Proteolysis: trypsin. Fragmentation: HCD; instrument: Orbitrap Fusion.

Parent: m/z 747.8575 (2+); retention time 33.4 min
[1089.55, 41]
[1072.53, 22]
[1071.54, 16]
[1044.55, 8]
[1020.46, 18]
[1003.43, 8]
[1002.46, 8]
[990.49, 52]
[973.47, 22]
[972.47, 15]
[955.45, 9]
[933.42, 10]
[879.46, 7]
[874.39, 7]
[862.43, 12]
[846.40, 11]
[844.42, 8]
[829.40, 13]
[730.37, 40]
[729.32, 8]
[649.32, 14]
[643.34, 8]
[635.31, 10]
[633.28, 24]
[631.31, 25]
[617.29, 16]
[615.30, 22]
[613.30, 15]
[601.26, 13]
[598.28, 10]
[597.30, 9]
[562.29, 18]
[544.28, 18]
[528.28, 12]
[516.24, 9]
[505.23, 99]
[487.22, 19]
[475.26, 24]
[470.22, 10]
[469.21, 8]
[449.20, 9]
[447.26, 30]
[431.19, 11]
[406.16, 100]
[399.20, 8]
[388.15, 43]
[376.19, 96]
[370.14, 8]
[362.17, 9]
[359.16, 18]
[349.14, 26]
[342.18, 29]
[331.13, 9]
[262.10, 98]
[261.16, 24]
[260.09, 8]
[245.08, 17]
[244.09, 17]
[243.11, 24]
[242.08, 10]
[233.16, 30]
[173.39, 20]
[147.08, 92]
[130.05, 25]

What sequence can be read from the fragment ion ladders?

The precursor appears at m/z 747.8575 with charge 2+; its neutral mass is 1493.700 Da.

Start at 19.018 (water plus a proton) and follow the y series from the C-terminus:
y1 147.08: +128.06 = Q
y2 262.10: +115.02 = D
y3 349.14: +87.04 = S
y4 406.16: +57.02 = G
y5 505.23: +99.07 = V
y6 633.28: +128.05 = Q
y8 846.40: +213.12 = a mass that would fit G + R, or N + V
y9 933.42: +87.02 = S
y10 1020.46: +87.04 = S
The gap from the last y ion to the whole peptide (MH+) is 474.25, which corresponds to residues not identified by this step

b ions in order from the N-terminus, measured from a proton (1.007):
b2 261.16: +260.15 = a mass that would fit F + L/I
b3 376.19: +115.03 = D
b4 475.26: +99.07 = V
b5 562.29: +87.03 = S
b6 649.32: +87.03 = S
b8 862.43: +213.11 = a mass that would fit G + R, or N + V
b9 990.49: +128.06 = Q
b10 1089.55: +99.06 = V

Partial sequence: <260.15>DVSS<213.11>QVGSDQ.

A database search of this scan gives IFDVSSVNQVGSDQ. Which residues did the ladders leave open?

IF accounts for the 260.15 gap (calc. 260.152).
VN accounts for the 213.11 gap (calc. 213.111).
Calculated mass 1493.700 Da; observed 1493.700 Da.

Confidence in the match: 99%
Peak annotations: {"406.16": "y4", "505.23": "y5", "262.10": "y2", "376.19": "b3", "147.08": "y1", "990.49": "b9", "388.15": "y4-H2O", "1089.55": "b10", "730.37": "b7-H2O", "447.26": "a4", "233.16": "a2", "342.18": "VNQ internal", "349.14": "y3", "631.31": "b6-H2O", "130.05": "y1-NH3", "475.26": "b4", "261.16": "b2", "243.11": "NQ internal", "633.28": "y6", "973.47": "b9-NH3", "1072.53": "b10-NH3", "487.22": "y5-H2O", "359.16": "VGSD internal", "544.28": "b5-H2O", "1020.46": "y10", "562.29": "b5", "245.08": "y2-NH3", "244.09": "y2-H2O", "1071.54": "b10-H2O", "972.47": "b9-H2O", "649.32": "b6", "862.43": "b8", "846.40": "y8", "242.08": "GSD-H2O internal", "933.42": "y9", "331.13": "y3-H2O", "449.20": "FDVS internal", "362.17": "FDV internal", "844.42": "b8-H2O", "260.09": "GSD internal", "1002.46": "y10-H2O", "399.20": "NQVG internal", "1003.43": "y10-NH3", "729.32": "y7-H2O"}